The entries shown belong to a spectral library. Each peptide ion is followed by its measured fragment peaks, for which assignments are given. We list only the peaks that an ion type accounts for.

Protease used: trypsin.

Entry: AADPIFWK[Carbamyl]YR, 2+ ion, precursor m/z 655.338
120.081=76 <imm F>
136.076=49 <imm Y>
143.081=39 <b2>
158.092=15 <y1-NH3>
159.076=13 <internal AD-CO>
159.092=19 <imm W>
175.119=78 <y1>
183.149=100 <internal PI-CO>
185.092=13 <internal DP-CO>
187.072=16 <internal AD>
211.144=44 <internal PI>
213.088=19 <internal DP>
258.108=28 <b3>
326.172=15 <internal DPI>
338.183=15 <y2>
355.161=11 <b4>
509.285=14 <y3>
678.337=13 <y4-NH3>
695.361=41 <y4>
825.406=18 <y5-NH3>
842.430=72 <y5>
955.515=21 <y6>
1052.566=32 <y7>
Assignment confidence: 0.90